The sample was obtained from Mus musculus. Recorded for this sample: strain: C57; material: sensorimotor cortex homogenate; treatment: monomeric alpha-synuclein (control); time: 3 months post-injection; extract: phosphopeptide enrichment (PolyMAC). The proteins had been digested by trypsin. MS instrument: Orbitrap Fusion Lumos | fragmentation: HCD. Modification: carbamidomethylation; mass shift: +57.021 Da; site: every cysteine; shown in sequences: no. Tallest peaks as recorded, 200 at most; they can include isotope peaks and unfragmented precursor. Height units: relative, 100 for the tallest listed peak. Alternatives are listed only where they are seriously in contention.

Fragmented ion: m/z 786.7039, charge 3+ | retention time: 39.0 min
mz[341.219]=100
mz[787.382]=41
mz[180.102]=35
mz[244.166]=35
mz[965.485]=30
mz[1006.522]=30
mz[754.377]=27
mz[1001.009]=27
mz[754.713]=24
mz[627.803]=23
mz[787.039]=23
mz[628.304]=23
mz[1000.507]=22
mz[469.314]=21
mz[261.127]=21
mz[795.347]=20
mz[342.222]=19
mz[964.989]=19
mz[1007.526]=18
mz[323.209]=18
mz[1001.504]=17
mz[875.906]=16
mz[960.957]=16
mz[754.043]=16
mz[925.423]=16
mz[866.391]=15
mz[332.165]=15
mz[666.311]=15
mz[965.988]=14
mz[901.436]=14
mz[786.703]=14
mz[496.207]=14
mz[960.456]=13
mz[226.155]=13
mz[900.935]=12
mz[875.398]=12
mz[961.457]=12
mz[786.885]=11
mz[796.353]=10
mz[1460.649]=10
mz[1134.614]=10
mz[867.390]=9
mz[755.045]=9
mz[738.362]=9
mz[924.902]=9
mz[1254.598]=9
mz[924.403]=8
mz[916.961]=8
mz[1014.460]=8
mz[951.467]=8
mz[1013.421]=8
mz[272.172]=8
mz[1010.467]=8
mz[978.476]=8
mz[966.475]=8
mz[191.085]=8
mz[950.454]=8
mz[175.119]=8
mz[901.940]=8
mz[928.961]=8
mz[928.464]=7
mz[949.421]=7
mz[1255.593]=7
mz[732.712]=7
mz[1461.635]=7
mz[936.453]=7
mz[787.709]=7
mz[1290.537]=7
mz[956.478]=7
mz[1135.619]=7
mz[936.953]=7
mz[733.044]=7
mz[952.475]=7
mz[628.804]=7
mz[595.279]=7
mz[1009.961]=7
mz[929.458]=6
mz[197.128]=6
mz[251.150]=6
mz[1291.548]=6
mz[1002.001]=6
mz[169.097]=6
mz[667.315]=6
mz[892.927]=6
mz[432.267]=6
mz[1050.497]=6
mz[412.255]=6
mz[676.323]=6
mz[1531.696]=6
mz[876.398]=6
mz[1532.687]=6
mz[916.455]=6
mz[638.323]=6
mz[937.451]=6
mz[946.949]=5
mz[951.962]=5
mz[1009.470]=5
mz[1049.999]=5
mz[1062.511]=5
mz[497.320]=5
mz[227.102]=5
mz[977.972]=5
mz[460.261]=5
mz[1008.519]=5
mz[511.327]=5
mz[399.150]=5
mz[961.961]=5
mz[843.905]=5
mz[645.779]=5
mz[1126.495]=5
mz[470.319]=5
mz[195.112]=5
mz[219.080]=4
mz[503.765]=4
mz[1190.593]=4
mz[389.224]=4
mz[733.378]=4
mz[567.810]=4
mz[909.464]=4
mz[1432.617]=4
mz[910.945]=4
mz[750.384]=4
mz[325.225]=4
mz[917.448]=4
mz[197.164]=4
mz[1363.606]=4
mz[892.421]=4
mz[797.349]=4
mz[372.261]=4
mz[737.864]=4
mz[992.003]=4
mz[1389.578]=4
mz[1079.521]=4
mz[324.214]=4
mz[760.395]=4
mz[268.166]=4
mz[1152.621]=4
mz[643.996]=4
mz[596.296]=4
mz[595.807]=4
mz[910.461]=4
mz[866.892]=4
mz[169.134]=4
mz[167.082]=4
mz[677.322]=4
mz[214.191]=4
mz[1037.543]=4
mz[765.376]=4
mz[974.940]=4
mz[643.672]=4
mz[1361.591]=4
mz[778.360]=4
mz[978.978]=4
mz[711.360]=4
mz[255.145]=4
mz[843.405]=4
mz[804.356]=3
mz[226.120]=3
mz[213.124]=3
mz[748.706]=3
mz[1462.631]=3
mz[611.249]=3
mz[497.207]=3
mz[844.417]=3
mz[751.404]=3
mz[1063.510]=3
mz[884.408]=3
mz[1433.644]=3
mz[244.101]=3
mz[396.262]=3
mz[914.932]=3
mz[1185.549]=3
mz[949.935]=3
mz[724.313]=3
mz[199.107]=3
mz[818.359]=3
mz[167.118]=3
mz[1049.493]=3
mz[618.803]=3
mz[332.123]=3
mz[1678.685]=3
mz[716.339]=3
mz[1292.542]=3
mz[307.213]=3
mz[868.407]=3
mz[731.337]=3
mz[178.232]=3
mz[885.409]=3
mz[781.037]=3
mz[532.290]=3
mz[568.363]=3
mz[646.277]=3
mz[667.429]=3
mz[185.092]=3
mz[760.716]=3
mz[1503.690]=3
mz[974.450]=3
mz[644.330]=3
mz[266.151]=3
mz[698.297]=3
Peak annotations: 244.166: y2 +PK; 341.219: y3 +P; 412.255: y4 +A; 511.327: y5 +V; 909.464: y9; 1006.522: y10 +P; 503.765: y10²⁺; 949.935: y17²⁺; 389.224: b3 +KIM[+15.9949]; 195.112: b3²⁺; 460.261: b4 +A; 924.403: b16²⁺; 226.155: y2-H2O; 323.209: y3-H2O; 900.935: y17-H3PO4²⁺; 936.453: y18-H3PO4²⁺; 325.225: b3-CH4SO; 396.262: b4-CH4SO; 1254.598: b11-H3PO4; 627.803: b11-H3PO4²⁺; 1432.617: b12-NH3; 676.323: b12-H3PO4²⁺; 875.398: b16-H3PO4²⁺; 960.456: b18-H3PO4²⁺; 214.191: a2; 432.267: a4; 754.043: parent-H3PO4³⁺; 781.037: parent-NH3³⁺; 786.703: parent³⁺; 266.151: internal APP; 268.166: internal VAP; 332.165: internal IM[+15.9949]A; 399.150: internal PEGD; 496.207: internal PPEGD; 324.214: y3-H2O M+1; 342.222: y3 M+1; 497.207: internal PPEGD M+1; 628.304: b11-H3PO4²⁺ M+1; 628.804: b11-H3PO4²⁺ M+2; 754.377: parent-H3PO4³⁺ M+1; 754.713: parent-H3PO4³⁺ M+2; 755.045: parent-H3PO4³⁺ M+3; 787.039: parent³⁺ M+1; 875.906: b16-H3PO4²⁺ M+1; 901.436: y17-H3PO4²⁺ M+1; 901.940: y17-H3PO4²⁺ M+2; 910.461: y9 M+1; 924.902: b16²⁺ M+1; 936.953: y18-H3PO4²⁺ M+1; 937.451: y18-H3PO4²⁺ M+2; 960.957: b18-H3PO4²⁺ M+1; 961.457: b18-H3PO4²⁺ M+2; 961.961: b18-H3PO4²⁺ M+3; 1007.526: y10 M+1; 1255.593: b11-H3PO4 M+1
ID: KIM[+15.9949]APPERDMS[+79.9663]PPEGDVAPPK
Confidence: 90%
Chemical formula: C98H161N26O35PS2; Theoretical neutral mass: 2357.0797 Da; Error: +4.3 ppm; Intensity explained: 41%; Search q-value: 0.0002; Protein: Capping protein inhibiting regulator of actin like (Cracdl, E9Q3M9); Protein's organism: Mus musculus; Order not fixed by the main ion series: K1-M3, P5-S11, P13-D16, P20-K21